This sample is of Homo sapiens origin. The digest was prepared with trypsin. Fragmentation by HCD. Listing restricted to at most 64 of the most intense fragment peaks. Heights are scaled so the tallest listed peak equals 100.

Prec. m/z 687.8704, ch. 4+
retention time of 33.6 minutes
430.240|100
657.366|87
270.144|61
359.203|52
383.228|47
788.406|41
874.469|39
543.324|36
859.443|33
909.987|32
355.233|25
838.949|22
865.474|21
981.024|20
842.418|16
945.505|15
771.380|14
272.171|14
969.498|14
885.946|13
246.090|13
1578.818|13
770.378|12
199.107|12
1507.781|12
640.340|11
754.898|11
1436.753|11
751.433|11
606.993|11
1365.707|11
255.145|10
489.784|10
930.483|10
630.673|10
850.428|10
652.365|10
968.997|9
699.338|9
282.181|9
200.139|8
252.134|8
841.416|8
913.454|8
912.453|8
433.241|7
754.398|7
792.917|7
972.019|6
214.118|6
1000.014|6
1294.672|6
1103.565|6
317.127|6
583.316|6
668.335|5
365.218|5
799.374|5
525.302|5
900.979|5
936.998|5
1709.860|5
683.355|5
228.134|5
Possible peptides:
1) TPAIPTAVNLADSRTPAAAAAMNLASPR: very high
Chemical formula: C117H198N36O38S | Mass error: +5.0 ppm | Backbone bonds with an ion: 20 of 27 | Organism: Homo sapiens | Order not shown by the fragments: T1-P2, P5-A7, S13-T15, P16-A17, P27-R28
Interpreted peaks:
  199.107 b2
  200.139 NL-CO internal
  214.118 VN internal
  228.134 NL internal
  246.090 MN internal
  252.134 b3-H2O
  255.145 y2-NH3
  270.144 b3
  272.171 y2
  282.181 PAI internal
  317.127 AMN internal
  355.233 a4
  359.203 y3
  365.218 b4-H2O
  383.228 b4
  430.240 y4
  543.324 y5
  640.340 y6-NH3
  652.365 b7
  657.366 y6
  751.433 b8
  754.898 b15++
  771.380 y7-NH3
  788.406 y7
  792.917 y16++
  838.949 b17++
  841.416 y17-H2O++
  842.418 y8-NH3
  850.428 y17++
  859.443 y8
  865.474 b9
  874.469 b18++
  885.946 y18++
  900.979 b19-H2O++
  909.987 b19++
  913.454 y9-NH3
  930.483 y9
  936.998 b20-NH3++
  945.505 b20++
  972.019 b21-H2O++
  981.024 b21++
  1103.565 b23++